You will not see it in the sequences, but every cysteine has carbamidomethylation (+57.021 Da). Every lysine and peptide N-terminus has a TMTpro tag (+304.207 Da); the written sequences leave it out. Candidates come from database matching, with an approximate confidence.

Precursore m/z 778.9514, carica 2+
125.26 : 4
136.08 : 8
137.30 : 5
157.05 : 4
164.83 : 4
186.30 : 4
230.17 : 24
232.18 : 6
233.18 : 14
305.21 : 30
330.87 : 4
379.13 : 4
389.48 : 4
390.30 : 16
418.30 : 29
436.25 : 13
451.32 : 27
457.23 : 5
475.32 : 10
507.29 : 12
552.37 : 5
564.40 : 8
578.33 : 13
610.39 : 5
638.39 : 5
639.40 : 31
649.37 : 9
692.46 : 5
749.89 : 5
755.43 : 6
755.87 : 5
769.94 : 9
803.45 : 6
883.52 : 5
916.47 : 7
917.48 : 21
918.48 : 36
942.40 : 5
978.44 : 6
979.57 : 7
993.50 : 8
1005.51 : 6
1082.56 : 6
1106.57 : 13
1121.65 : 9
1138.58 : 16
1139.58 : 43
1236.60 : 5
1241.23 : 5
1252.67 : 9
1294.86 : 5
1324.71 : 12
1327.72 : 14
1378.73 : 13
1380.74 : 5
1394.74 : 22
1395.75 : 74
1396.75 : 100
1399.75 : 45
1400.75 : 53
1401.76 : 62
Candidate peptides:
  MAAAESQLK - 0.90
Formula: C55[13C]14H119N13[15N]4O20S | Error: -0.4 ppm | Bonds covered: 7 of 8 | Protein: Talin-2 (Tln2, Q71LX4) | Location: 1072-1080 | Species: Mus musculus | Order not fixed by the main ion series: E5-S6
Assignments:
tag ion	305.21
b1	436.25
y1	451.32
b2	507.29
y2	564.40
b3	578.33
b4	649.37
y3	692.46
precursor-H2O 2+	769.94
y6	979.57
b7	993.50
b8	1106.57
y8	1121.65

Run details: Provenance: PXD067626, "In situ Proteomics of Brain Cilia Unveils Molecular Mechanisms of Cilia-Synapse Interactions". Sample: Mus musculus. Sample details: extract: streptavidin-enriched biotinylated proteins; fraction: fraction 6. The proteins underwent trypsin digestion. These are HCD spectra.